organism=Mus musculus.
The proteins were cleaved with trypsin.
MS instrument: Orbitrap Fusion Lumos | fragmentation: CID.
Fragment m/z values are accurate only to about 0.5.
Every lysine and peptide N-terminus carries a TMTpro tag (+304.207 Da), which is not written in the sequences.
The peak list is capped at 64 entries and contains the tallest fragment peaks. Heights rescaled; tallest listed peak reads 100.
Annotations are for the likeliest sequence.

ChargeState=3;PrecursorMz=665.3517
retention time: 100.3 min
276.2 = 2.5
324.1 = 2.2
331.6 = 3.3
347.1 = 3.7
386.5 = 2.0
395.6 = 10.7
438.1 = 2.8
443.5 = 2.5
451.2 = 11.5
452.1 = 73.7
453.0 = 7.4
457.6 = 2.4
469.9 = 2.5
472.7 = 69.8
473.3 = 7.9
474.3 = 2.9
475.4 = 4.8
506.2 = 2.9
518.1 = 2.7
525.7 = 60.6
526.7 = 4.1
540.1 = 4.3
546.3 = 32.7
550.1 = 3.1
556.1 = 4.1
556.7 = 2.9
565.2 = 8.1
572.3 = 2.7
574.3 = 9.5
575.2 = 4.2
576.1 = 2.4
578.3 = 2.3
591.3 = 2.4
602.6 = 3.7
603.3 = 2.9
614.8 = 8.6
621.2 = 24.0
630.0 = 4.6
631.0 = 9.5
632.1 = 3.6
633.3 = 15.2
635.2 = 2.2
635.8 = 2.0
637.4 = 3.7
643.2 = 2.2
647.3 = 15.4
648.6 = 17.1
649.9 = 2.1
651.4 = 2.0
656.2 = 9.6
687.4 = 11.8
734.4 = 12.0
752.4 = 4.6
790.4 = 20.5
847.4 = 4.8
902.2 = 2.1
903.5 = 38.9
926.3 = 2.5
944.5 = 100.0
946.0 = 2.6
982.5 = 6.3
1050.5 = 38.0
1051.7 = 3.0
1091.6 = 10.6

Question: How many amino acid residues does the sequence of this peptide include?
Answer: 14 amino acid residues.

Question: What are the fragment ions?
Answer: y2+ 276.2; y8++ 472.7; y4+ 506.2; b6++ 525.7; y9++ 546.3; b7++ 574.3; y5+ 621.2; b8++ 631.0; b9++ 687.4; y6+ 734.4; b4+ 790.4; y7+ 847.4; b5+ 903.5; y8+ 944.5; b6+ 1050.5; b6+ M+1 1051.7; y9+ 1091.6

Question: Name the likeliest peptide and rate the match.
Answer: VEEQLFPLIDDDTR 0.99

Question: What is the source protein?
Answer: RNA polymerase II subunit A C-terminal domain phosphatase (Ctdp1, Q7TSG2), residues 711 to 724.

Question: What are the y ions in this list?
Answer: y2, y4, y5, y6, y7, y8 and y9.

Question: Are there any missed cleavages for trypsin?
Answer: Zero.

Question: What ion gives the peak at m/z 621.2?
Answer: m/z 621.2 represents y5+, namely the last 5 residues (DDDTR), charge 1+.